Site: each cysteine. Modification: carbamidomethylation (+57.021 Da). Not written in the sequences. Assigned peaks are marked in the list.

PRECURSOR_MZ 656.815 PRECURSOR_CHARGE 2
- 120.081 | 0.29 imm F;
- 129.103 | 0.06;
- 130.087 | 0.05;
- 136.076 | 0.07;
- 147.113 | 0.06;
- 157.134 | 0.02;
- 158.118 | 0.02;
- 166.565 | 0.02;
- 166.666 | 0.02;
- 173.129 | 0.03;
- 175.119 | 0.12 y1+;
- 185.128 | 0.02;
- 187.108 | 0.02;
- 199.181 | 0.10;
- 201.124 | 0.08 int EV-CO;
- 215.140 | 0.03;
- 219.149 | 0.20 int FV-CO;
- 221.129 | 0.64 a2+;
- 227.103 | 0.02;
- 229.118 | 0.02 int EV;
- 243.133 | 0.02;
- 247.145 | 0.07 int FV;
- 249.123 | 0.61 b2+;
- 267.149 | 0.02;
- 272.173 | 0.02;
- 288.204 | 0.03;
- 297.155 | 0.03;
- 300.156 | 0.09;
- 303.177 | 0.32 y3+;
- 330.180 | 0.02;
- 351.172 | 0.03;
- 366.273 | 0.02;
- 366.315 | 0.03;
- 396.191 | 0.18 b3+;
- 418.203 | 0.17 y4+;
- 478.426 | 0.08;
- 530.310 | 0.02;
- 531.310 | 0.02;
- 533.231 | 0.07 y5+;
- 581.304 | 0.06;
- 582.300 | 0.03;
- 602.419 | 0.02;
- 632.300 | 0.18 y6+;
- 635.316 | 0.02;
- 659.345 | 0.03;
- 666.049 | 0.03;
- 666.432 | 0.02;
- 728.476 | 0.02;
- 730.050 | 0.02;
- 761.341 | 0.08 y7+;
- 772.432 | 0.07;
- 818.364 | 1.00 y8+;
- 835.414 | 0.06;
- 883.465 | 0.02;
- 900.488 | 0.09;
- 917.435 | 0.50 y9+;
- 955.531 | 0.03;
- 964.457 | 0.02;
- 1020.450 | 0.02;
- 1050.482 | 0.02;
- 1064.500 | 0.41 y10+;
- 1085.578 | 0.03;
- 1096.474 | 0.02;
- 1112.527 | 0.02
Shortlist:
- TFFVGEVDDGAR | 99%
Mods: none; Molecular formula: C58H85N15O20; Calculated monoisotopic mass: 1311.6095 Da; Protein's organism: Homo sapiens

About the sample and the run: This one is from Homo sapiens. Sample details: run type: fraction series; strain: HEK293; material: cells; dose: 25 µg peptide; fraction: 01. The method of fragmentation was HCD.